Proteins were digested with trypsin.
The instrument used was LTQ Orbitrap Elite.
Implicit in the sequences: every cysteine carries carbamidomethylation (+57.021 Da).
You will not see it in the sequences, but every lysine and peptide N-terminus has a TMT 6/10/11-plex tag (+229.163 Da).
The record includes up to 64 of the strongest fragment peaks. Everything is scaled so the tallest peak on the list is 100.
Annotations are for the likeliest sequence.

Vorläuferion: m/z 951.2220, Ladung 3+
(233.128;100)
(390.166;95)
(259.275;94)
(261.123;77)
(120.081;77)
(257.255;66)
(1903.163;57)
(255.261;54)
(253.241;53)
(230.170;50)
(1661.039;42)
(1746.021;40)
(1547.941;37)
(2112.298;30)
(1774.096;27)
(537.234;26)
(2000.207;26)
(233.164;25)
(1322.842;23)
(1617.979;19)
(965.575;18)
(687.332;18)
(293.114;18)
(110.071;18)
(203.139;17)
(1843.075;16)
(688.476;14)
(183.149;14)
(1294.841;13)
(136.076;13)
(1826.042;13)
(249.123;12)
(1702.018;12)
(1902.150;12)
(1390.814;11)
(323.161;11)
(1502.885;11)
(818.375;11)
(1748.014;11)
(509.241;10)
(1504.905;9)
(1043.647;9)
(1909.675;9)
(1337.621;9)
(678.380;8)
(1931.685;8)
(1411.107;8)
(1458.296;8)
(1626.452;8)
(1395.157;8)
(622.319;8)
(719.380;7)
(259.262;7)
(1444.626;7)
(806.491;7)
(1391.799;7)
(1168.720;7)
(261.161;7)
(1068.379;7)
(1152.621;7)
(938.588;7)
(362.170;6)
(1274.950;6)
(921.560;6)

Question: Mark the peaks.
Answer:
ion	m/z
y2	203.139
b2	688.476
b4	965.575
b5	1322.842
b7	1547.941
b8	1661.039
b9	1774.096
b10	1903.163
b11	2000.207
a5	1294.841
int PYE	390.166
int PYEF	537.234
int PQILEP	678.380
imm. F	120.081
imm. Y	136.076
tag ion	230.170

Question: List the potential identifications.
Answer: TKYNKPQILEPIPYEFIA
Assignment confidence: 99%

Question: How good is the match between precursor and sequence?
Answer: The calculated m/z comes out at 951.2241, for an error of -2.2 ppm.